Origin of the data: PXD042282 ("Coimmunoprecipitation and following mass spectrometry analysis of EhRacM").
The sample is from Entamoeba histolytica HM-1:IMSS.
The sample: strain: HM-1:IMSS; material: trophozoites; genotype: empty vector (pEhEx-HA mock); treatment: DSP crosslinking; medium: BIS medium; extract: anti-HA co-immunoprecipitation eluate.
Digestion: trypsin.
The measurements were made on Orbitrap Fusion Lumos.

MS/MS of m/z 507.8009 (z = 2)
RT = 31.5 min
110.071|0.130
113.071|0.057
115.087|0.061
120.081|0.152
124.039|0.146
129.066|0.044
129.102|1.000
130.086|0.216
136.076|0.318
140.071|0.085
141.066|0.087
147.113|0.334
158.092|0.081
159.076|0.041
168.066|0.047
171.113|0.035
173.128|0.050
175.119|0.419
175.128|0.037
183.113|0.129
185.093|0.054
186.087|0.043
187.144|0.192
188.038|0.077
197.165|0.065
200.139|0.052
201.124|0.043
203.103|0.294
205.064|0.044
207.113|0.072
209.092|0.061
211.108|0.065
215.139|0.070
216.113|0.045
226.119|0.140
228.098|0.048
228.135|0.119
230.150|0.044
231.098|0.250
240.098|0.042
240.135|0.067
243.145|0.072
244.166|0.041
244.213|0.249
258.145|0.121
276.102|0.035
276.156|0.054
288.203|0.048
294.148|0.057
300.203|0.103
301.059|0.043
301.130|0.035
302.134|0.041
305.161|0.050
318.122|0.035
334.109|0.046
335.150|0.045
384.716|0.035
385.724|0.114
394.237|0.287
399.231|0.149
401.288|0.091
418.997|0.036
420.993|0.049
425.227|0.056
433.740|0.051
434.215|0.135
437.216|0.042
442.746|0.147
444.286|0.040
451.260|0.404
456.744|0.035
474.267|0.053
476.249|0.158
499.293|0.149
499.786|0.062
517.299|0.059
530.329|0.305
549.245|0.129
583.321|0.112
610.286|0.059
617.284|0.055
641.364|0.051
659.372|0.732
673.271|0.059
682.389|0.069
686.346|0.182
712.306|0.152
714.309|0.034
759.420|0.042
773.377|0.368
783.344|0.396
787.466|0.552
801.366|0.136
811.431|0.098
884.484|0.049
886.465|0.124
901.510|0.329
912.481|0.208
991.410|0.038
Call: INKEEIIR, firm, 99%
PTMs: none
Chemical formula: C44H79N13O14
Precursor mass error: +0.3 ppm
Intensity explained: 31%
Bond coverage: 7 of 7
Source protein: Uncharacterized protein (EHI_040340, C4M2G3)
Observed mass: 1013.587 Da
Residues the ladder does not order: none
Fragment annotation: 659.372 [y5], 787.466 [y6], 175.119 [y1], 451.260 [y7^2], 901.510 [y7], 530.329 [y4], 394.237 [y6^2], 499.293 [precursor-NH3^2], 442.746 [y7-NH3^2], 228.135 [b2], 385.724 [y6-NH3^2], 401.288 [y3], 158.092 [y1-NH3], 211.108 [b2-NH3], 200.139 [a2], 641.364 [y5-H2O], 884.484 [y7-NH3], 288.203 [y2]
Probable co-eluting peptide: TEAYDVC(+57.02)R (2+), giving 231.098 [b2], 302.134 [b3], 335.150 [y2], 434.215 [y3], 549.245 [y4], 712.306 [y5], 783.344 [y6]